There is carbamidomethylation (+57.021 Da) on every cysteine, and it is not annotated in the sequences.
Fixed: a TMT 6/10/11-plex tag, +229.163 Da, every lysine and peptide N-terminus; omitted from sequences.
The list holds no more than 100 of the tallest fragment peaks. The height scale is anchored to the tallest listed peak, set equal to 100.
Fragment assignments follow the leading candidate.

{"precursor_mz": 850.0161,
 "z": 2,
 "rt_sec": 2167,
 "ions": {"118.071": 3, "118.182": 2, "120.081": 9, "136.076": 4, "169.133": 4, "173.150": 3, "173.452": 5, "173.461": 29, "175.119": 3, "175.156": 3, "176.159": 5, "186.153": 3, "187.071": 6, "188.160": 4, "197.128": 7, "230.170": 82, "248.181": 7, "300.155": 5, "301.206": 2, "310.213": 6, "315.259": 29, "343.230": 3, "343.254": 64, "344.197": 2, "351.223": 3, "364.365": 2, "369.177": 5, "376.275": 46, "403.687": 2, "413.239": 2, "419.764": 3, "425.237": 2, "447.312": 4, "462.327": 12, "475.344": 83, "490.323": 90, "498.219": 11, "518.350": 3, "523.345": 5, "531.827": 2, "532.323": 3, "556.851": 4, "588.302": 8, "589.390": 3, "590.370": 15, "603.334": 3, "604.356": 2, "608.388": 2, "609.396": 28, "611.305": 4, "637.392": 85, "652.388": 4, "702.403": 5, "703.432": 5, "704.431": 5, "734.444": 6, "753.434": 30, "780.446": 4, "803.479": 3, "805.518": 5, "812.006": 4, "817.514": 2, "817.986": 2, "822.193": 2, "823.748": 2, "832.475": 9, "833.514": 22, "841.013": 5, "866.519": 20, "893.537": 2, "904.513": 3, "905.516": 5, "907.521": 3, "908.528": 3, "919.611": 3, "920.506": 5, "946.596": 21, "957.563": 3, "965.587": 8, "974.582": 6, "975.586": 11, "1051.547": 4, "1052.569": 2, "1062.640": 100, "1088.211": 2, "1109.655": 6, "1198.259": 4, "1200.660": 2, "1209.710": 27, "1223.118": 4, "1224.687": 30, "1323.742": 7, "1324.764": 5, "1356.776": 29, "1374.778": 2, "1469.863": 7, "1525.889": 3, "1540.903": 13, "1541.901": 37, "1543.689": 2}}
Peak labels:
- y7, 1062.640
- b2, 490.323
- b3, 637.392
- y2, 475.344
- whole tag, 230.170
- b1, 343.254
- y1, 376.275
- y4, 753.434
- b8, 1224.687
- y9, 1356.776
- a1, 315.259
- a3, 609.396
- y8, 1209.710
- b5, 833.514
- b6, 946.596
- y5, 866.519
- y3, 590.370
- a2, 462.327
- immonium F, 120.081
- int PVIYD, 588.302
- y6, 965.587
- int PV, 197.128
- b7, 1109.655
- b4, 734.444
- int PVI, 310.213
- a5, 805.518
- prec-H2O++, 841.013
- int PV-CO, 169.133
- immonium Y, 136.076
- y7++, 531.827
- int FPV, 344.197
Ranked matches: {"LFFPVIYDVK": 0.99}
Modifications: only the fixed ones; Monoisotopic mass: 1698.0162 Da; Mass error: +0.8 ppm; Bond coverage: 9 of 9; Neutral mass: 1698.018 Da; Order not fixed by the main ion series: none

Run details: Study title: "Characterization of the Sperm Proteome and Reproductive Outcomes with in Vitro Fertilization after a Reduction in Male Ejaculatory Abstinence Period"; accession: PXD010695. Origin (species): Homo sapiens. Sample conditions: material: sperm from semen; clinical group: normal. Protease: trypsin. These are HCD spectra acquired on Orbitrap Fusion.